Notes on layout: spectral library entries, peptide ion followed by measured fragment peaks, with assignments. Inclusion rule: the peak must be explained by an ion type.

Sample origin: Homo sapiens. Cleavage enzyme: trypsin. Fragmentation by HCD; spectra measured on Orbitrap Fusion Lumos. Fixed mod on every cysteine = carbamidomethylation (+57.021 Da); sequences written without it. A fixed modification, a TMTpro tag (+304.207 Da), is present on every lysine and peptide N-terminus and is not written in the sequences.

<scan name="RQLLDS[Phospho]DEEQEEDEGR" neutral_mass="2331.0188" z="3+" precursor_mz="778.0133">
<peak_list>
<pt x="175.12" i="1.7" annotation="y1"/>
<pt x="231.16" i="1.0" annotation="b1^2+"/>
<pt x="232.14" i="6.3" annotation="y2"/>
<pt x="295.19" i="1.4" annotation="b2^2+"/>
<pt x="351.73" i="1.8" annotation="b3^2+"/>
<pt x="361.18" i="11.8" annotation="y3"/>
<pt x="408.27" i="2.1" annotation="b4^2+"/>
<pt x="465.79" i="14.5" annotation="b5^2+"/>
<pt x="476.21" i="2.7" annotation="y4"/>
<pt x="500.30" i="5.0" annotation="b6-H3PO4^2+"/>
<pt x="557.81" i="10.7" annotation="b7-H3PO4^2+"/>
<pt x="572.35" i="2.2" annotation="b2-NH3"/>
<pt x="605.25" i="3.3" annotation="y5"/>
<pt x="606.80" i="1.3" annotation="b7^2+"/>
<pt x="622.33" i="2.8" annotation="b8-H3PO4^2+"/>
<pt x="685.43" i="3.0" annotation="b3-NH3"/>
<pt x="686.85" i="3.7" annotation="b9-H3PO4^2+"/>
<pt x="734.29" i="3.7" annotation="y6"/>
<pt x="735.84" i="1.3" annotation="b9^2+"/>
<pt x="745.35" i="100.0" annotation="precursor-H3PO4^3+"/>
<pt x="750.88" i="2.8" annotation="b10-H3PO4^2+"/>
<pt x="772.01" i="2.7" annotation="precursor-H2O^3+"/>
<pt x="798.51" i="1.6" annotation="b4-NH3"/>
<pt x="815.40" i="2.6" annotation="b11-H3PO4^2+"/>
<pt x="844.34" i="1.2" annotation="y7-H2O"/>
<pt x="845.33" i="1.4" annotation="y7-NH3"/>
<pt x="862.35" i="4.3" annotation="y7"/>
<pt x="879.92" i="2.3" annotation="b12-H3PO4^2+"/>
<pt x="928.92" i="1.3" annotation="b12^2+"/>
<pt x="937.44" i="8.7" annotation="b13-H3PO4^2+"/>
<pt x="973.38" i="1.5" annotation="y8-H2O"/>
<pt x="986.43" i="1.3" annotation="b13^2+"/>
<pt x="991.39" i="4.7" annotation="y8"/>
<pt x="1001.96" i="2.9" annotation="b14-H3PO4^2+"/>
<pt x="1050.95" i="1.3" annotation="b14^2+"/>
<pt x="1102.43" i="3.3" annotation="y9-H2O"/>
<pt x="1120.44" i="9.1" annotation="y9"/>
<pt x="1235.46" i="3.8" annotation="y10"/>
<pt x="1304.48" i="7.7" annotation="y11-H3PO4"/>
<pt x="1402.47" i="1.9" annotation="y11"/>
<pt x="1419.51" i="3.2" annotation="y12-H3PO4"/>
<pt x="1532.59" i="1.2" annotation="y13-H3PO4"/>
</peak_list>
</scan>
Confidence in the match: almost certain, 99%

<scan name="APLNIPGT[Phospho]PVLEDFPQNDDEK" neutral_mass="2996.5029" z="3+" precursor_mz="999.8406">
<peak_list>
<pt x="169.13" i="7.1" annotation="PV-CO internal"/>
<pt x="197.13" i="6.3" annotation="PV internal"/>
<pt x="226.12" i="8.6" annotation="PQ internal"/>
<pt x="305.21" i="5.5" annotation="whole tag"/>
<pt x="310.21" i="3.3" annotation="PVL internal"/>
<pt x="325.19" i="4.8" annotation="PLN internal"/>
<pt x="336.09" i="10.4" annotation="PGT[Phospho] internal"/>
<pt x="340.16" i="2.5" annotation="PQN internal"/>
<pt x="348.26" i="3.7" annotation="a1"/>
<pt x="358.16" i="3.7" annotation="LED internal"/>
<pt x="376.25" i="35.4" annotation="b1"/>
<pt x="438.27" i="3.0" annotation="PLNI internal"/>
<pt x="439.25" i="3.9" annotation="PVLE internal"/>
<pt x="451.32" i="20.1" annotation="y1"/>
<pt x="455.19" i="3.7" annotation="PQND internal"/>
<pt x="532.22" i="8.1" annotation="PGT[Phospho]PV internal"/>
<pt x="554.28" i="6.6" annotation="PVLED internal"/>
<pt x="562.35" i="2.8" annotation="y2-H2O"/>
<pt x="566.78" i="4.8" annotation="y7-NH3^2+"/>
<pt x="575.29" i="26.6" annotation="y7^2+"/>
<pt x="580.36" i="14.7" annotation="y2"/>
<pt x="586.39" i="8.8" annotation="b3"/>
<pt x="648.82" i="5.4" annotation="y8^2+"/>
<pt x="672.44" i="3.2" annotation="a4"/>
<pt x="695.39" i="12.7" annotation="y3"/>
<pt x="700.43" i="55.5" annotation="b4"/>
<pt x="785.52" i="13.7" annotation="a5"/>
<pt x="810.41" i="9.4" annotation="y4"/>
<pt x="813.51" i="100.0" annotation="b5"/>
<pt x="907.43" i="2.6" annotation="y5-NH3"/>
<pt x="924.46" i="21.3" annotation="y5"/>
<pt x="967.59" i="3.1" annotation="b7"/>
<pt x="1035.49" i="4.8" annotation="y6-NH3"/>
<pt x="1050.62" i="24.5" annotation="b8-H3PO4"/>
<pt x="1052.52" i="5.6" annotation="y6"/>
<pt x="1132.55" i="3.8" annotation="y7-NH3"/>
<pt x="1149.57" i="60.4" annotation="y7"/>
<pt x="1296.64" i="10.2" annotation="y8"/>
<pt x="1411.66" i="9.9" annotation="y9"/>
<pt x="1540.70" i="5.8" annotation="y10"/>
<pt x="1653.79" i="4.7" annotation="y11"/>
</peak_list>
</scan>
Confidence in the match: almost certain, 99%

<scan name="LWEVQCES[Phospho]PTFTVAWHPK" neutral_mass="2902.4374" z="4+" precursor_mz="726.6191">
<peak_list>
<pt x="110.07" i="7.7" annotation="imm. H"/>
<pt x="120.08" i="5.5" annotation="imm. F"/>
<pt x="159.09" i="6.8" annotation="imm. W"/>
<pt x="199.11" i="3.0" annotation="PT internal"/>
<pt x="228.13" i="7.8" annotation="VQ internal"/>
<pt x="272.07" i="4.1" annotation="CE-H2O internal"/>
<pt x="274.69" i="5.4" annotation="y2^2+"/>
<pt x="290.08" i="4.2" annotation="CE internal"/>
<pt x="305.21" i="5.3" annotation="whole tag"/>
<pt x="343.22" i="8.0" annotation="y3^2+"/>
<pt x="390.30" i="3.8" annotation="a1"/>
<pt x="418.30" i="25.3" annotation="b1"/>
<pt x="451.32" i="22.9" annotation="y1"/>
<pt x="471.78" i="3.2" annotation="y5^2+"/>
<pt x="496.61" i="3.3" annotation="y10^3+"/>
<pt x="521.31" i="5.1" annotation="y6^2+"/>
<pt x="548.37" i="98.0" annotation="y2"/>
<pt x="571.83" i="8.1" annotation="y7^2+"/>
<pt x="604.38" i="20.6" annotation="b2"/>
<pt x="645.37" i="9.2" annotation="y8^2+"/>
<pt x="667.42" i="3.6" annotation="y3-H2O"/>
<pt x="685.43" i="20.2" annotation="y3"/>
<pt x="695.89" i="5.7" annotation="y9^2+"/>
<pt x="705.42" i="6.1" annotation="a3"/>
<pt x="733.42" i="100.0" annotation="b3"/>
<pt x="744.42" i="17.5" annotation="y10^2+"/>
<pt x="778.93" i="15.8" annotation="y11-H3PO4^2+"/>
<pt x="804.49" i="6.6" annotation="a4"/>
<pt x="832.49" i="42.0" annotation="b4"/>
<pt x="843.45" i="5.4" annotation="y12-H3PO4^2+"/>
<pt x="843.95" i="6.8" annotation="y12-H3PO4^2+ M+1"/>
<pt x="871.51" i="9.9" annotation="y4"/>
<pt x="923.47" i="10.1" annotation="y13-H3PO4^2+"/>
<pt x="942.54" i="12.9" annotation="y5"/>
<pt x="960.55" i="24.0" annotation="b5"/>
<pt x="1041.61" i="4.8" annotation="y6"/>
<pt x="1142.66" i="5.0" annotation="y7"/>
<pt x="1318.64" i="4.4" annotation="b8-H3PO4"/>
</peak_list>
</scan>
Confidence in the match: almost certain, 99%

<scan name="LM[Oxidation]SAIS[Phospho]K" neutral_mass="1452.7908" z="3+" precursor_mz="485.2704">
<peak_list>
<pt x="260.67" i="11.1" annotation="y2-H3PO4^2+"/>
<pt x="305.21" i="15.0" annotation="whole tag"/>
<pt x="317.22" i="22.7" annotation="y3-H3PO4^2+"/>
<pt x="352.73" i="6.2" annotation="y4-H3PO4^2+"/>
<pt x="366.21" i="3.5" annotation="y3^2+"/>
<pt x="390.30" i="8.8" annotation="a1"/>
<pt x="418.30" i="92.1" annotation="b1"/>
<pt x="451.32" i="49.7" annotation="y1"/>
<pt x="501.33" i="9.2" annotation="b2-CH4SO"/>
<pt x="520.34" i="100.0" annotation="y2-H3PO4"/>
<pt x="565.33" i="38.7" annotation="b2"/>
<pt x="588.37" i="19.6" annotation="b3-CH4SO"/>
<pt x="618.32" i="38.0" annotation="y2"/>
<pt x="624.37" i="4.4" annotation="a3"/>
<pt x="633.42" i="74.2" annotation="y3-H3PO4"/>
<pt x="634.35" i="49.6" annotation="b3-H2O"/>
<pt x="652.36" i="78.1" annotation="b3"/>
<pt x="659.40" i="20.5" annotation="b4-CH4SO"/>
<pt x="695.41" i="17.3" annotation="a4"/>
<pt x="704.46" i="8.6" annotation="y4-H3PO4"/>
<pt x="705.39" i="10.4" annotation="b4-H2O"/>
<pt x="723.40" i="59.6" annotation="b4"/>
<pt x="791.49" i="8.8" annotation="y5-H3PO4"/>
</peak_list>
</scan>
Confidence in the match: almost certain, 99%

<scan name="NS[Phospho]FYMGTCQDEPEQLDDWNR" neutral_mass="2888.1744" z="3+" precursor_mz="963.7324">
<peak_list>
<pt x="136.08" i="10.7" annotation="imm. Y"/>
<pt x="175.12" i="8.9" annotation="y1"/>
<pt x="199.11" i="6.8" annotation="EP-CO internal"/>
<pt x="227.10" i="10.5" annotation="EP internal"/>
<pt x="244.09" i="2.9" annotation="QD internal"/>
<pt x="262.08" i="3.4" annotation="TC internal"/>
<pt x="289.10" i="10.6" annotation="CQ internal"/>
<pt x="289.16" i="10.3" annotation="y2"/>
<pt x="355.12" i="2.8" annotation="QDE-H2O internal"/>
<pt x="355.16" i="12.6" annotation="PEQ internal"/>
<pt x="373.13" i="2.8" annotation="QDE internal"/>
<pt x="404.12" i="10.6" annotation="CQD internal"/>
<pt x="419.26" i="9.1" annotation="b1"/>
<pt x="475.24" i="29.2" annotation="y3"/>
<pt x="488.28" i="13.8" annotation="b2-H3PO4"/>
<pt x="583.27" i="2.9" annotation="PEQLD internal"/>
<pt x="586.77" i="10.6" annotation="y9^2+"/>
<pt x="590.27" i="25.8" annotation="y4"/>
<pt x="635.35" i="32.9" annotation="b3-H3PO4"/>
<pt x="698.30" i="3.0" annotation="PEQLDD internal"/>
<pt x="705.29" i="25.4" annotation="y5"/>
<pt x="733.32" i="3.8" annotation="b3"/>
<pt x="798.41" i="29.5" annotation="b4-H3PO4"/>
<pt x="818.38" i="24.3" annotation="y6"/>
<pt x="868.39" i="11.3" annotation="a4"/>
<pt x="896.38" i="34.3" annotation="b4"/>
<pt x="928.43" i="4.0" annotation="y7-H2O"/>
<pt x="929.45" i="17.8" annotation="b5-H3PO4"/>
<pt x="946.43" i="20.5" annotation="y7"/>
<pt x="986.47" i="8.8" annotation="b6-H3PO4"/>
<pt x="999.43" i="6.1" annotation="a5"/>
<pt x="1027.42" i="18.5" annotation="b5"/>
<pt x="1057.47" i="4.4" annotation="y8-H2O"/>
<pt x="1075.48" i="11.6" annotation="y8"/>
<pt x="1084.45" i="6.3" annotation="b6"/>
<pt x="1087.52" i="9.3" annotation="b7-H3PO4"/>
<pt x="1154.52" i="4.4" annotation="y9-H2O"/>
<pt x="1155.51" i="7.6" annotation="y9-NH3"/>
<pt x="1167.48" i="12.9" annotation="b7-H2O"/>
<pt x="1172.53" i="100.0" annotation="y9"/>
<pt x="1283.56" i="6.9" annotation="y10-H2O"/>
<pt x="1301.57" i="13.5" annotation="y10"/>
<pt x="1416.60" i="15.9" annotation="y11"/>
<pt x="1490.63" i="3.8" annotation="b10-H3PO4"/>
<pt x="1527.63" i="4.2" annotation="y12-NH3"/>
<pt x="1544.65" i="4.1" annotation="y12"/>
<pt x="1619.67" i="6.1" annotation="b11-H3PO4"/>
<pt x="1704.68" i="3.1" annotation="y13"/>
<pt x="1717.65" i="2.7" annotation="b11"/>
</peak_list>
</scan>
Confidence in the match: almost certain, 99%